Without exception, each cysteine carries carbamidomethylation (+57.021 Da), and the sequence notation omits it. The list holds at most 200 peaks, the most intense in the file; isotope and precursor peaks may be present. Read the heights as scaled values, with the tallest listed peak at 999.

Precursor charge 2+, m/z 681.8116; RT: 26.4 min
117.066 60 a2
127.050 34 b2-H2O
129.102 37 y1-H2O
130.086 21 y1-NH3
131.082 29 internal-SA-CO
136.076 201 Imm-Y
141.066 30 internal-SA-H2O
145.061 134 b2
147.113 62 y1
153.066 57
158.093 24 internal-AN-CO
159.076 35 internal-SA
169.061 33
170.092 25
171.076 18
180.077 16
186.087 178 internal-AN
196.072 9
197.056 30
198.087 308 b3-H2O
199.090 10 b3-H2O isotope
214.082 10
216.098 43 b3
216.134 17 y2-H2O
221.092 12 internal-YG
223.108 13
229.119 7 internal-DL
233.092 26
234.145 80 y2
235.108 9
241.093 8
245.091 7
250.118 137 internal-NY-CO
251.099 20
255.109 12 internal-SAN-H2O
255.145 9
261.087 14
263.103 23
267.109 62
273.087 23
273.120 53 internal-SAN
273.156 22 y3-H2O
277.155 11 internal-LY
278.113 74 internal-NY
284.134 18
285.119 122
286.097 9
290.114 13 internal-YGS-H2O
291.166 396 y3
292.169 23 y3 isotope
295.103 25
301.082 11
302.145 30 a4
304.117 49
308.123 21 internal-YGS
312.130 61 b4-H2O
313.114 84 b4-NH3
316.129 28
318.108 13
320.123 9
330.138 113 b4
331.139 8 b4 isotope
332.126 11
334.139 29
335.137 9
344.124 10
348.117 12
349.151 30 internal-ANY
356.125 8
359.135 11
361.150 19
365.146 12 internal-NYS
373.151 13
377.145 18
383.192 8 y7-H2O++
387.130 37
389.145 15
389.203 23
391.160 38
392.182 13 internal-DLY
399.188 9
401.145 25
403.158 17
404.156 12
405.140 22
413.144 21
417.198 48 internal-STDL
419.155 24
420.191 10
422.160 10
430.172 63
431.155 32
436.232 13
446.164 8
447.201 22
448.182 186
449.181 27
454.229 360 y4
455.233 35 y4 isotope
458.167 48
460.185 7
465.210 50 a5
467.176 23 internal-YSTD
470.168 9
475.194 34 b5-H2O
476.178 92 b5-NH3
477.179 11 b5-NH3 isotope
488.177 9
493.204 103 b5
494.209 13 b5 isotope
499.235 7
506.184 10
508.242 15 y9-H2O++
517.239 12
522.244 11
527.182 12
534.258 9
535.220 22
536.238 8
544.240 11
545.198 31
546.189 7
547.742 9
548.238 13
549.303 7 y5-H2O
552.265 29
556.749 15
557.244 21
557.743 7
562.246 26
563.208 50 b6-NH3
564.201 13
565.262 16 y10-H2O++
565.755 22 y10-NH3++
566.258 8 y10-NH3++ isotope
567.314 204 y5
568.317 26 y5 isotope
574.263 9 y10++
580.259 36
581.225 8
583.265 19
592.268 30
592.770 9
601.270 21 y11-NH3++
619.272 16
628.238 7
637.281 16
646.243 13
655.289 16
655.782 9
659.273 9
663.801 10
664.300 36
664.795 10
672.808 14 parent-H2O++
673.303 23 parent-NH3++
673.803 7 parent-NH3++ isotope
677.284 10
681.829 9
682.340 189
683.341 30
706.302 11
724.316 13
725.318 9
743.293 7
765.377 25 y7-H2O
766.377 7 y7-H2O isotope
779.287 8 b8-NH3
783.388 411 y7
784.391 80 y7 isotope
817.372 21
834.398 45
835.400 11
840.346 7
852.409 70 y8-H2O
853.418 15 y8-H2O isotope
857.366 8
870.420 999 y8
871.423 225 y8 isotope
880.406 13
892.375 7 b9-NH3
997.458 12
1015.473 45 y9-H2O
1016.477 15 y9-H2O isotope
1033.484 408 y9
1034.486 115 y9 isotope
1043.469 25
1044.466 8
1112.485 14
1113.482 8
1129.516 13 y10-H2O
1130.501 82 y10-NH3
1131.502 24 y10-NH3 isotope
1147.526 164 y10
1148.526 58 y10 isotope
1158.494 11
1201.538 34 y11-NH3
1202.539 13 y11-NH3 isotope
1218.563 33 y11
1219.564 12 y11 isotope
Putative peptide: GSANYSTDLYGSK
Confidence in the match: 99%
Chemical formula: C58H87N15O23
Theoretical neutral mass: 1361.6099 Da
Mass error: -0.9 ppm
Bond coverage: 10 of 12

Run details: Fragmentation technique: HCD. These are synthetic peptides, not a digest.